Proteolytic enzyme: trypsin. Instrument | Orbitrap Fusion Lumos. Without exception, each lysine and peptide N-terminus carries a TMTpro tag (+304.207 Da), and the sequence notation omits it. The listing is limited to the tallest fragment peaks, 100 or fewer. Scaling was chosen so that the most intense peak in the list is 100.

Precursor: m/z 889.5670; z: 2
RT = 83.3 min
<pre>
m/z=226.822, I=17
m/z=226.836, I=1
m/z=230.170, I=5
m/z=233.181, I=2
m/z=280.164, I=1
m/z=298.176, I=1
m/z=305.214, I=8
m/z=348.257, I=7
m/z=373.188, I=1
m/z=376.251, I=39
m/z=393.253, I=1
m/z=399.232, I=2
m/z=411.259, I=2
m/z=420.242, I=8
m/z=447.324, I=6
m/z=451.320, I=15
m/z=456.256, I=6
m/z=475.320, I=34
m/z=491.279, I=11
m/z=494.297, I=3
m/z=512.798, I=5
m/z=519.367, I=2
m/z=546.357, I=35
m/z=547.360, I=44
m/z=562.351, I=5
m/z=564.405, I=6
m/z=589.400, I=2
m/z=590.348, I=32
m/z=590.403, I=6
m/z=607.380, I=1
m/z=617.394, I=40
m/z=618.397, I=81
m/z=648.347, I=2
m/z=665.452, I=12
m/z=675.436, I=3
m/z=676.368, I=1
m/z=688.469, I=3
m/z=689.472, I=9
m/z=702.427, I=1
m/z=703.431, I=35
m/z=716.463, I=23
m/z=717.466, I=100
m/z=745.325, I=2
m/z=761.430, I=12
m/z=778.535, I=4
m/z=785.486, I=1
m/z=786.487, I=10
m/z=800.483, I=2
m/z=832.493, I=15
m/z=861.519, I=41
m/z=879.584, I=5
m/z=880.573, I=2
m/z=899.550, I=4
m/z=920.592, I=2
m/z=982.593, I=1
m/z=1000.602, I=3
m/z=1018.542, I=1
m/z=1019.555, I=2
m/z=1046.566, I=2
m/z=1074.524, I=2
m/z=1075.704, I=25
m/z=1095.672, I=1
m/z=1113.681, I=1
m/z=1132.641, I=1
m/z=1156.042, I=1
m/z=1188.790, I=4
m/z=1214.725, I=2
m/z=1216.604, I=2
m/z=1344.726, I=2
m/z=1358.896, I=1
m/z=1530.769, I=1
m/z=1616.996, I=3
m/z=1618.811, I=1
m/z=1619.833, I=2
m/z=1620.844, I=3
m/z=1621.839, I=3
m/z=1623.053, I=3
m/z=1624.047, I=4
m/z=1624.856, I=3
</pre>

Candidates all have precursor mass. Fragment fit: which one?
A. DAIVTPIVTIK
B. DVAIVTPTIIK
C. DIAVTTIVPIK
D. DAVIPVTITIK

Choice D, DAVIPVTITIK. b and y ions matched in the spectrum: 10 for A, 11 for B, 7 for C and 17 for D.

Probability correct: 0.99
Peak assignments: int. PVT-H2O 280.164, int. PVT 298.176, whole tag 305.214, int. IPVT 411.259, b1 420.242, y1 451.320, b2 491.279, a3 562.351, y2 564.405, b3 590.348, y3 665.452, a4 675.436, b4 703.431, y4 778.535, b5 800.483, y5 879.584, b6 899.550, b7-H2O 982.593, b7 1000.602, y7 1075.704, b8-H2O 1095.672, b8 1113.681, y8 1188.790, b9 1214.725, y10 1358.896
Likely also present: MQAVGLDLPFQTR [z=2] - y5 648.347, y6 761.430, b7 1019.555, y9 1046.566, b8 1132.641, y12 1344.726